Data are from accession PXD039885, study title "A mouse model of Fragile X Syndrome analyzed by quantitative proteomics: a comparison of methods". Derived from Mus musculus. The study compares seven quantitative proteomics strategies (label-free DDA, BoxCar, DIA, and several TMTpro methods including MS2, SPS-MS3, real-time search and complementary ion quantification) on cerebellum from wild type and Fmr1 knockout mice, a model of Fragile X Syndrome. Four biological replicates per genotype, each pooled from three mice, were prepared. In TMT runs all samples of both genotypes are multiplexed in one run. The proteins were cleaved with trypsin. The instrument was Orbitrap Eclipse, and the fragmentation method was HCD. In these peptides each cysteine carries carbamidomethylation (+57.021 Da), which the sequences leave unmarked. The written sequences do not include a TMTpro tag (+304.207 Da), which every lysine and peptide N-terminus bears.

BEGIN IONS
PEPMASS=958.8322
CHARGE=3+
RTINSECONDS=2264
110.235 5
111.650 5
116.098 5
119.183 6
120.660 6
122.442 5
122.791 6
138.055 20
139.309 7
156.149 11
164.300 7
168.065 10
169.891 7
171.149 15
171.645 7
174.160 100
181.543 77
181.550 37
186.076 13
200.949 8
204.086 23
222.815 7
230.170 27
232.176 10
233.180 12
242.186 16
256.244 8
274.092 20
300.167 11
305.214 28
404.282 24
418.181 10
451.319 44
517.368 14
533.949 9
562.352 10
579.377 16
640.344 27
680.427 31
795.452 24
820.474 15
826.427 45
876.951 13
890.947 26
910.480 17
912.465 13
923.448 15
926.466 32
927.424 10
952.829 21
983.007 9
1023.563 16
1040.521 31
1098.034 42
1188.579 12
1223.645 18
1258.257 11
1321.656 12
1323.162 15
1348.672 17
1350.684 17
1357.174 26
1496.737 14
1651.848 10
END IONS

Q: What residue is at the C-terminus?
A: Residue: lysine (K).

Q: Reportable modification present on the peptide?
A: No, none.

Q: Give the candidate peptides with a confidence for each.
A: VITSDRSSEVGTDEALDDTQK, 0.99

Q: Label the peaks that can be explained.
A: tag ion (305.214), b1 (404.282), y1 (451.319), b2 (517.368), y2-NH3 (562.352), y2 (579.377), b9++ (640.344), y3 (680.427), y4 (795.452), b5 (820.474), b13++ (826.427), b14++ (890.947), y5 (910.480), b15++ (926.466), prec-H2O+++ (952.829), b16++ (983.007), y6 (1023.563), b17++ (1040.521), b18++ (1098.034), y8 (1223.645), y11 (1496.737), b13 (1651.848)

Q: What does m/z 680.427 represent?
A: The peak at m/z 680.427 belongs to y3, i.e. the last 3 residues (TQK), charge 1+.

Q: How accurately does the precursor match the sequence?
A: The calculated m/z is 958.8323, so the error is -0.1 ppm.

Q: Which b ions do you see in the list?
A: b1, b2, b5, b9, b13, b14, b15, b16, b17 and b18.